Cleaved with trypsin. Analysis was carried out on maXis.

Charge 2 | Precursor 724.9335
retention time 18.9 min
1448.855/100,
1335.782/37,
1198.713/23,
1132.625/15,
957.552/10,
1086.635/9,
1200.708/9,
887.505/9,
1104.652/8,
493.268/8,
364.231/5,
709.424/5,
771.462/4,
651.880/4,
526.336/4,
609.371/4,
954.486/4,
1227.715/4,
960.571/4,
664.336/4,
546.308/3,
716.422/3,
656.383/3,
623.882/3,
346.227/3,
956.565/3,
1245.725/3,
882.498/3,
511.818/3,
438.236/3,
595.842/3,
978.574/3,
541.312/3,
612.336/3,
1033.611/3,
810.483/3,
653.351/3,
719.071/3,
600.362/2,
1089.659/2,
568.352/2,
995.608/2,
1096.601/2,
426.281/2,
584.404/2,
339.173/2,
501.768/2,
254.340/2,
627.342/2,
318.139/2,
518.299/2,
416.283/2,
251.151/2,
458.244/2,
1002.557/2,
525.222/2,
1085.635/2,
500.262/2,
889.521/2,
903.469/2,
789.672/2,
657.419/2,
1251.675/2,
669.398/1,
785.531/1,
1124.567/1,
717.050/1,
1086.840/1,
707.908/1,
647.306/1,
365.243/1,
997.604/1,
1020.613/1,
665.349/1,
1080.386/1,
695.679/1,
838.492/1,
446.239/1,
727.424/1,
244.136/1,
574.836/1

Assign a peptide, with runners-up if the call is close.
  LHLEGNKLQVLGK [0.99]

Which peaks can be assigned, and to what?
[(251.151, "b_2"), (346.227, "b_3-H2O"), (364.231, "b_3"), (416.283, "y_4"), (493.268, "b_4"), (647.306, "b_6-NH3"), (651.880, "b_12 2+"), (657.419, "y_6"), (664.336, "b_6"), (716.422, "p-NH3 2+"), (785.531, "y_7"), (887.505, "b_8-H2O"), (956.565, "y_9"), (1085.635, "y_10"), (1104.652, "a_10"), (1132.625, "b_10"), (1198.713, "y_11"), (1227.715, "b_11-H2O"), (1245.725, "b_11"), (1335.782, "y_12"), (1448.855, "p")]

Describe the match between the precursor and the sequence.
Expected m/z 724.9328; deviation +0.9 ppm.

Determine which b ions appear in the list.
b2, b3, b4, b6, b10, b11 and b12.

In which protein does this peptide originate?
Leucine-rich alpha-2-glycoprotein (LRG1, P02750), residues 217 to 229.

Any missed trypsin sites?
Yes, 1: after K7.